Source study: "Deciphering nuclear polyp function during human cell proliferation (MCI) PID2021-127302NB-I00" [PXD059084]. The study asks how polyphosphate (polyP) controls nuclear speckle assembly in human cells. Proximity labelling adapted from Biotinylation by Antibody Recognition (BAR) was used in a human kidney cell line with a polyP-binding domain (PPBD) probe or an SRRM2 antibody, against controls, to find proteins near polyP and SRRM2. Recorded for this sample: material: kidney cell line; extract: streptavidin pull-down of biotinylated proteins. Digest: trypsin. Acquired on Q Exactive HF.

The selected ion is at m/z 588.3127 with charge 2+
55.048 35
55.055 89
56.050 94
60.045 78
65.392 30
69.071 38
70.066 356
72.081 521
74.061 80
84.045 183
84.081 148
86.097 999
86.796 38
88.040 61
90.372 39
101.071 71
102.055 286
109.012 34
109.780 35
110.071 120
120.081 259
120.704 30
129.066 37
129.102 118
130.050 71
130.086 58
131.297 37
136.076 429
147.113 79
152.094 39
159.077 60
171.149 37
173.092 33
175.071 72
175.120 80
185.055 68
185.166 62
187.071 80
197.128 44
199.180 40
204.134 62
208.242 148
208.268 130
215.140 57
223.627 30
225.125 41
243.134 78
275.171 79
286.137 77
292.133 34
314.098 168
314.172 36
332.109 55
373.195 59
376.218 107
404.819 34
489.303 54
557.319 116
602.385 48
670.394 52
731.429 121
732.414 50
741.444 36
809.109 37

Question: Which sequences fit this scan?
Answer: {"DSEIELLTAGK": "almost certain, 99%"}

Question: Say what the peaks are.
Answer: [(147.11, "y1 +K"), (204.13, "y2 +G"), (275.17, "y3 +A"), (376.22, "y4 +T"), (489.30, "y5 +L"), (602.39, "y6 +L"), (731.43, "y7 +E"), (332.11, "b3 +DSE"), (129.10, "y1-H2O"), (130.09, "y1-NH3"), (185.06, "b2-H2O"), (314.10, "b3-H2O"), (88.04, "a1"), (175.07, "a2"), (60.05, "imm(S)"), (74.06, "imm(T)"), (84.05, "imm(E-H2O)"), (84.08, "imm(K-NH3)"), (86.10, "imm(L/I)"), (102.06, "imm(E)")]

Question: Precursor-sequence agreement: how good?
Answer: Error +2.3 ppm vs. calculated m/z 588.3113.

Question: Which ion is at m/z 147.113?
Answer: That peak, m/z 147.113, is y1: the last residue (K), charge 1+.

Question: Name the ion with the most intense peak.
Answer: m/z 86.097 is imm(L/I): the immonium ion of leucine or isoleucine.